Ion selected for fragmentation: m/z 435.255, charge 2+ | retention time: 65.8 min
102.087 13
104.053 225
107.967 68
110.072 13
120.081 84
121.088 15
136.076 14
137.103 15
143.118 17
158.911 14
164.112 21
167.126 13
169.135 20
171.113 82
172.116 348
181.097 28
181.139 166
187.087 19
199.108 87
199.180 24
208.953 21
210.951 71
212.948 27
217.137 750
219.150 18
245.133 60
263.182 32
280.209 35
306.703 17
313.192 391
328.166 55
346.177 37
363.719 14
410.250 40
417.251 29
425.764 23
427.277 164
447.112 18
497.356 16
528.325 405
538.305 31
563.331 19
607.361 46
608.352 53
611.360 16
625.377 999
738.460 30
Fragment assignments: 181.14 y1, 280.21 y2, 427.28 y3, 528.33 y4, 625.38 y5, 313.19 y5²⁺, 738.46 y6, 245.13 b2, 164.11 y1-NH3, 263.18 y2-NH3, 410.25 y3-NH3, 607.36 y5-H2O, 608.35 y5-NH3, 217.14 a2, 171.11 internal-PT-CO, 181.10 internal-PT-H2O, 199.11 internal-PT, 328.17 internal-PTF-H2O, 346.18 internal-PTF, 104.05 Imm-M, 120.08 Imm-F
Rank 1: MLPTFVR[Label:13C(6)]
Reliability: 99%
Modified residues: a heavy SILAC label on R7
Molecular formula: C34[13C]6H66N10O9S
Monoisotopic mass: 868.4936 Da
Share of listed intensity explained: 81%
Bonds covered: 6 of 6
Neutral mass: 868.495 Da

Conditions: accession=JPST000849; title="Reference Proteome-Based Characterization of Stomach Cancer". Species of origin: Homo sapiens. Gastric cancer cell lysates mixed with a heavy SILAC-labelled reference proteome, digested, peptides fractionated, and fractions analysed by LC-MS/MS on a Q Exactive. Experimental condition: strain: MKN-45; material: cells; health: stomach cancer; fraction: fraction 7. The proteins were cleaved with trypsin. Acquired on Q Exactive with HCD.